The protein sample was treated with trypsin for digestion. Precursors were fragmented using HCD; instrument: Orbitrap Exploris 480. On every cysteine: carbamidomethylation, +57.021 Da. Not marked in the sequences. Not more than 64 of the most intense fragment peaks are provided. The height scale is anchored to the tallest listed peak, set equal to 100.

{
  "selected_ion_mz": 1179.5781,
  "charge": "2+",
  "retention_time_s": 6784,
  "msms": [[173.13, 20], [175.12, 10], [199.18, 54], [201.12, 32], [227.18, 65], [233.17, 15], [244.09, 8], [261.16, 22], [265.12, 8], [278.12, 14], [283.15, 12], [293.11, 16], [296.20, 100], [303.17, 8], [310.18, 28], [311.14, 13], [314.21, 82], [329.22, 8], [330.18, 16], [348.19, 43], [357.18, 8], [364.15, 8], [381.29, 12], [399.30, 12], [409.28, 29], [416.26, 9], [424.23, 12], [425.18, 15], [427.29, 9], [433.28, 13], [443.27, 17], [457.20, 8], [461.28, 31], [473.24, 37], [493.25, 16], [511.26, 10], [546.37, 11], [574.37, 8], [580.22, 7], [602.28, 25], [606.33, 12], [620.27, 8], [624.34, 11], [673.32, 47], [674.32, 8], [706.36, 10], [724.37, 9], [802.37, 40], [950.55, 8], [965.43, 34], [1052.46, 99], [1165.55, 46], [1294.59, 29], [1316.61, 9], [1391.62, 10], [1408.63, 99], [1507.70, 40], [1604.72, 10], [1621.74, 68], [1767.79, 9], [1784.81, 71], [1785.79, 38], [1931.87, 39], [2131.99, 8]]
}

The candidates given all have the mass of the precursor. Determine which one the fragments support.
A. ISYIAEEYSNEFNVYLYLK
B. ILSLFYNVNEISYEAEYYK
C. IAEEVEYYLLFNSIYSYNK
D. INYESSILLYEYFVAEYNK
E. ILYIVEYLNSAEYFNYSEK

B, sequence ILSLFYNVNEISYEAEYYK. The counts of b and y ions that match are 1 for A, 18 for B, 4 for C, 2 for D and 2 for E.

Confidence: 0.99
Peak annotations:
| m/z | ion |
|---|---|
| 173.13 | int. LS-CO |
| 199.18 | a2 |
| 201.12 | int. LS |
| 227.18 | b2 |
| 233.17 | int. LF-CO |
| 244.09 | int. NE |
| 261.16 | int. LF |
| 265.12 | int. YE-CO |
| 278.12 | int. YN |
| 283.15 | int. FY-CO |
| 293.11 | int. YE |
| 296.20 | b3-H2O |
| 310.18 | y2 |
| 311.14 | int. FY |
| 314.21 | b3 |
| 330.18 | int. SLF-H2O |
| 348.19 | int. SLF |
| 357.18 | int. NEI |
| 364.15 | int. YEA |
| 399.30 | a4 |
| 409.28 | b4-H2O |
| 424.23 | int. LFY |
| 425.18 | int. FYN |
| 427.29 | b4 |
| 457.20 | int. NVNE |
| 461.28 | int. LSLF |
| 473.24 | y3 |
| 511.26 | int. SLFY |
| 602.28 | y4 |
| 673.32 | y5 |
| 802.37 | y6 |
| 965.43 | y7 |
| 1052.46 | y8 |
| 1165.55 | y9 |
| 1294.59 | y10 |
| 1391.62 | y11-NH3 |
| 1408.63 | y11 |
| 1507.70 | y12 |
| 1604.72 | y13-NH3 |
| 1621.74 | y13 |
| 1767.79 | y14-NH3 |
| 1784.81 | y14 |
| 1931.87 | y15 |
| 2131.99 | y17 |